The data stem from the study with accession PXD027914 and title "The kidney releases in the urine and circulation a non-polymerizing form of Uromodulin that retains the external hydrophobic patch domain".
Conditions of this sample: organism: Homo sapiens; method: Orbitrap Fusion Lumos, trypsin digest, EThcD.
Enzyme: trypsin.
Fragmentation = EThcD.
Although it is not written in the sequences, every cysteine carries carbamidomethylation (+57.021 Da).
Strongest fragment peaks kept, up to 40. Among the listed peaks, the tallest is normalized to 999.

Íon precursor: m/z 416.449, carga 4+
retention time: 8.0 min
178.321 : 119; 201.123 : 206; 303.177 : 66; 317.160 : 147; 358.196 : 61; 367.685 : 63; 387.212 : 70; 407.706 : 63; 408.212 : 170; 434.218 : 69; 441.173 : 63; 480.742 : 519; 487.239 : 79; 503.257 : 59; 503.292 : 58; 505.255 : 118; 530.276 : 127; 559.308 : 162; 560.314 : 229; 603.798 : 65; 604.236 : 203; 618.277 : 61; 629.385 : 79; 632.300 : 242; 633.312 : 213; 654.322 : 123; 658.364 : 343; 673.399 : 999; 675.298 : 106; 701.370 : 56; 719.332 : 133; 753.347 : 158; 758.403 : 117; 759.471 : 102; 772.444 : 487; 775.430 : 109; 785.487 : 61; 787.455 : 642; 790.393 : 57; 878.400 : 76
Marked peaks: 480.74 is y8^2; 530.28 is y9^2 +V; 408.21 is y10^3 +Y; 603.80 is z10^2; 654.32 is z11^2 +T; 441.17 is b4; 604.24 is b5 +Y; 878.40 is c8; 618.28 is c11^2 +YGH; 675.30 is c12^2 +N; 753.35 is c13^2 +R
Likeliest peptide: HSDTYVSAYGHNRR
Estimated confidence: 0.99
PTMs: none | Share of listed intensity explained: 24% | Cleavages seen: 8 of 13 | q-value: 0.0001 | Precursor neutral mass: 1661.767 Da | Order not shown by the fragments: H1-D3, S7-A8, Y9-H11